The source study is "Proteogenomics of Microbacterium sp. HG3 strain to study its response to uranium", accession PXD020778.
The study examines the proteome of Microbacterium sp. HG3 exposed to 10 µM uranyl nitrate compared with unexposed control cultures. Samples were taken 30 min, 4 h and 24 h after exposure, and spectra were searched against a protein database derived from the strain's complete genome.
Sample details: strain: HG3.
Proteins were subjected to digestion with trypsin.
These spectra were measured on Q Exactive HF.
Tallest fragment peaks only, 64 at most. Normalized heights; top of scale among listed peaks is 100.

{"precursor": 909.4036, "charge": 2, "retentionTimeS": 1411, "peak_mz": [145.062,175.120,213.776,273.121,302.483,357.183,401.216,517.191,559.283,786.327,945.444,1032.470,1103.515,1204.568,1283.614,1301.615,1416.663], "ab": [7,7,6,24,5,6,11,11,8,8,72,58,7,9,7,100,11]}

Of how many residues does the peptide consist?
18 residues long.

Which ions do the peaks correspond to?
[(175.120, "y1+ +R"), (401.216, "y3+ +PE"), (559.283, "y5+ +GT"), (945.444, "y9+"), (1032.470, "y10+ +S"), (1103.515, "y11+ +A"), (1204.568, "y12+ +T"), (1301.615, "y13+ +P"), (1416.663, "y14+ +D"), (145.062, "b2+ +SG"), (273.121, "b3+ +Q"), (517.191, "b5+ +ED"), (786.327, "b8+ +PTA"), (1283.614, "y13-H2O+")]

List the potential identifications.
SGQEDPTASPSAMGTPER
Assignment confidence: 0.99

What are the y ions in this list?
y1, y3, y5, y9, y10, y11, y12, y13 and y14.

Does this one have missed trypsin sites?
Missed sites: 0.